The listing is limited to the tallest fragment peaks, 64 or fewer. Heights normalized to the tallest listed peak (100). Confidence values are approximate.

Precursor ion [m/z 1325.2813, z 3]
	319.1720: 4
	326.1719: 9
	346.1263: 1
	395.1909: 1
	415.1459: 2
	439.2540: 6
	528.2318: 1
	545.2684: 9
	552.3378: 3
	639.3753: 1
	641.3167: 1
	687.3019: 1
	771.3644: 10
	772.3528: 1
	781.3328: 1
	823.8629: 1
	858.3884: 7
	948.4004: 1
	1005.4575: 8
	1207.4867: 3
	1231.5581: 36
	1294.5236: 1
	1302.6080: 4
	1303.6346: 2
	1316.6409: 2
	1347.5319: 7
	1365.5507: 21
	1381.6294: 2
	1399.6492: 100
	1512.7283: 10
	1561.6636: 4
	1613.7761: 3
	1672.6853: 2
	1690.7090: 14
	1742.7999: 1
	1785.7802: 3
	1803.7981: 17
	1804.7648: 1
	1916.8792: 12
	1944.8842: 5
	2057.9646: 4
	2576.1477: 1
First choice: LHDNQN[Ammonia-loss]GWSGDSAPVELILSDETLPAPEFSPEPESGR
Probability: 30%
Next best: LHDN[Ammonia-loss]QNGWSGDSAPVELILSDETLPAPEFSPEPESGR (30%); LHDNQ[Ammonia-loss]NGWSGDSAPVELILSDETLPAPEFSPEPESGR (5%)
The peaks do not settle the modification site.
Peaks accounted for (first sequence):
| m/z | ion |
|---|---|
| 319.1720 | y3 |
| 326.1719 | int(PVE) |
| 346.1263 | int(DET) |
| 395.1909 | int(PAPE) |
| 439.2540 | int(PVEL) |
| 528.2318 | y5-NH3 |
| 545.2684 | y5 |
| 552.3378 | int(PVELI) |
| 687.3019 | int(PEFSPE) |
| 771.3644 | y7 |
| 781.3328 | b15++ |
| 858.3884 | y8 |
| 948.4004 | b8 |
| 1005.4575 | y9 |
| 1207.4867 | b11 |
| 1231.5581 | y11 |
| 1294.5236 | b12 |
| 1302.6080 | y12 |
| 1347.5319 | b13-H2O |
| 1365.5507 | b13 |
| 1381.6294 | y13-H2O |
| 1399.6492 | y13 |
| 1512.7283 | y14 |
| 1561.6636 | b15 |
| 1613.7761 | y15 |
| 1672.6853 | b16-H2O |
| 1690.7090 | b16 |
| 1742.7999 | y16 |
| 1785.7802 | b17-H2O |
| 1803.7981 | b17 |
| 1916.8792 | b18 |
| 1944.8842 | y18 |
| 2057.9646 | y19 |

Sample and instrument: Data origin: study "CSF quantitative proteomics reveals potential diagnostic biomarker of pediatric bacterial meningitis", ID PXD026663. The material is from Homo sapiens. The proteins underwent trypsin digestion. Source instrument: Q Exactive. Peaks come from MaxQuant's processed lists, in which most multiply charged fragments are given as 1+.